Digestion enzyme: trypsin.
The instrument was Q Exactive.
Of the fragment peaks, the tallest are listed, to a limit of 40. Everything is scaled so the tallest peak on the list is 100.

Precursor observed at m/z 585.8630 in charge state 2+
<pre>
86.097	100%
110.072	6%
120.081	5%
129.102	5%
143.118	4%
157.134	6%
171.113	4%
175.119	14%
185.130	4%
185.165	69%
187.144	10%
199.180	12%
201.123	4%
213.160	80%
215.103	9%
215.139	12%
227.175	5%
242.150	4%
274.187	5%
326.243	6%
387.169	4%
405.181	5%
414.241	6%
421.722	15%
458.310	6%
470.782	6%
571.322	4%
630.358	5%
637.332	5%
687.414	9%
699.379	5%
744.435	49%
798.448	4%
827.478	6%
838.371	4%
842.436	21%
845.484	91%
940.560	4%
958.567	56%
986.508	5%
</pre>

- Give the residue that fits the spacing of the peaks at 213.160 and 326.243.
  Subtraction gives 113.083, which matches the residue mass of leucine or isoleucine (L/I) (113.084).

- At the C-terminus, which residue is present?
  That is arginine (R).

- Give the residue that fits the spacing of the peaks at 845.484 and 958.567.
  Gap of 113.083 observed, consistent with residue mass 113.084 for leucine or isoleucine (L/I).

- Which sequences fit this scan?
  1) VLITGTQAIVR (confidence 99%)

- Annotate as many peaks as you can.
  86.097: imm(L/I)
175.119: y1
185.165: a2
187.144: IT-28 internal
199.180: LI-28 internal
213.160: b2
215.139: IT internal
227.175: LI internal
274.187: y2
326.243: b3
414.241: y8-18^2
458.310: y4
470.782: y9-18^2
687.414: y6
744.435: y7
827.478: y8-18
845.484: y8
940.560: y9-18
958.567: y9
Probably mixed in: ALGMVQGLPER, charge 2, m/z 585.82; its peaks: b2 185.130, b3 242.150, y5 571.322, y6 699.379, y7 798.448, y9 986.508